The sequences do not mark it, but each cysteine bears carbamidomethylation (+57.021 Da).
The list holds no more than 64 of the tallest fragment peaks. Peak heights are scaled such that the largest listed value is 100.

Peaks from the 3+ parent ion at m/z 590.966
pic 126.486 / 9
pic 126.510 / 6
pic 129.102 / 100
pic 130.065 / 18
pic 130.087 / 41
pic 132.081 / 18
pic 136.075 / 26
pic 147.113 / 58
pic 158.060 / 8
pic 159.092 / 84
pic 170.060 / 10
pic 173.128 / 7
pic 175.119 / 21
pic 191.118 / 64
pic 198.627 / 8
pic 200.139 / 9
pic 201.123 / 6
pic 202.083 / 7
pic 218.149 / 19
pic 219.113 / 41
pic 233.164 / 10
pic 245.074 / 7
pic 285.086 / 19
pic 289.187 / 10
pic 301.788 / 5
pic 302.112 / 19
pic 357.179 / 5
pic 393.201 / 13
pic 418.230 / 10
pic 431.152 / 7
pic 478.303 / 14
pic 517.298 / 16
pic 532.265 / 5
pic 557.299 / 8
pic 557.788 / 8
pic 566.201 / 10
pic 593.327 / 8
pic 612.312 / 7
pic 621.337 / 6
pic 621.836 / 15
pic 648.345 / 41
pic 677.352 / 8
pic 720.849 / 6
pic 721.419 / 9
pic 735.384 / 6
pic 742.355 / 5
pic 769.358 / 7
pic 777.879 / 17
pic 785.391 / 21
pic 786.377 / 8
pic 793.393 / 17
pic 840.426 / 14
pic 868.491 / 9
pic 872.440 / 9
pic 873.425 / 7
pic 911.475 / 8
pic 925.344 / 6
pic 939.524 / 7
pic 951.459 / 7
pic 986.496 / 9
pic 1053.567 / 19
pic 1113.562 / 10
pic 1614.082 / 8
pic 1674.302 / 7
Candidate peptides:
* WDEVKGALSHMVEAAK, probability 0.99
PTMs: none; Calculated mass: 1769.8771 Da; Backbone bonds with an ion: 13 of 15; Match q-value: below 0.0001; Stretches of unproven order: W1-D2, G6-A7
Identified fragments: 129.10 y1-H2O | 130.09 y1-NH3 | 147.11 y1 | 159.09 imm W | 200.14 y2-H2O | 201.12 y2-NH3 | 218.15 y2 | 289.19 y3 | 302.11 b2 | 393.20 y7(2+) | 418.23 y4 | 431.15 b3 | 517.30 y5 | 557.30 y11(2+) | 621.34 y12(2+) | 648.35 y6 | 735.38 y14(2+) | 769.36 b7-NH3 | 785.39 y7 | 786.38 b7 | 872.44 y8 | 986.50 b9 | 1113.56 y11
Likely also present: FANSDNANAFKDAFIK, charge 3, m/z 591.62; its peaks: 219.11 b2 | 478.30 y4 | 593.33 y5 | 721.42 y6 | 868.49 y7 | 939.52 y8 | 1053.57 y9

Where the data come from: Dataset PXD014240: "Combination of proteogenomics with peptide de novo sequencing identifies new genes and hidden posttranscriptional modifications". Biological source: Sordaria macrospora. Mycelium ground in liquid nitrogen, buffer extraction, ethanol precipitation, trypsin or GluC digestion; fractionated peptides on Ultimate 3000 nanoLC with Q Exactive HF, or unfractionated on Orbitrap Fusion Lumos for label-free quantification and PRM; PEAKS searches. Sample conditions: strain: R19027 (wild type); genotype: wild type; genome: PRJNA391581; material: mycelium; time: 7 days; medium: BMM liquid medium; method: trypsin digestion, pH 8. Digest: trypsin.